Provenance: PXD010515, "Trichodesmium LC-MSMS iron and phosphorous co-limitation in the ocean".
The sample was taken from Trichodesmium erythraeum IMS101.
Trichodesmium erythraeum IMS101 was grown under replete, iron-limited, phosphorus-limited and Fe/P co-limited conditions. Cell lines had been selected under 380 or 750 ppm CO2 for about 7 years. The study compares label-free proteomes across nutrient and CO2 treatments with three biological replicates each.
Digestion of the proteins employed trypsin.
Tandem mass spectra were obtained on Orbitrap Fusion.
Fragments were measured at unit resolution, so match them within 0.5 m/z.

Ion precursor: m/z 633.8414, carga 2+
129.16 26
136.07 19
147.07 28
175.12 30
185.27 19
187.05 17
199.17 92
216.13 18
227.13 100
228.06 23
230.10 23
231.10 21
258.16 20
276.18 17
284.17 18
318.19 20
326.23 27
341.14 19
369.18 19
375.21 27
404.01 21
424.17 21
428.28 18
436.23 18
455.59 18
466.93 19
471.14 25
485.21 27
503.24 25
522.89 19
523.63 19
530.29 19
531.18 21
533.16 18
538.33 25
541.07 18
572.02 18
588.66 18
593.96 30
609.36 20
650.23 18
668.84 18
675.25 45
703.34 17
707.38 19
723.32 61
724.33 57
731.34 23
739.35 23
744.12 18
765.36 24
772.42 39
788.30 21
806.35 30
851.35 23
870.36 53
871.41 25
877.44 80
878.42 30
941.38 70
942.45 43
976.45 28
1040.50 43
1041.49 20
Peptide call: LLVAM(+15.99)GQYVEK (99%)
PTMs: oxidation on M5 | Molecular formula: C57H95N13O17S | Matched intensity: 41% | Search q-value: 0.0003 | Precursor neutral mass: 1265.668 Da | Residues the ladder does not order: G6-Q7
Ion assignments: 227.13 is b2, 199.17 is a2, 941.38 is y8, 723.32 is y6, 870.36 is y7, 942.45 is y8+i, 1040.50 is y9, 147.07 is y1, 375.21 is y3, 326.23 is b3, 129.16 is y1-H2O, 871.41 is y7+i, 538.33 is y4, 471.14 is y8²⁺, 258.16 is y2-H2O, 1041.49 is y9+i, 136.07 is immonium Y, 369.18 is a4, 276.18 is y2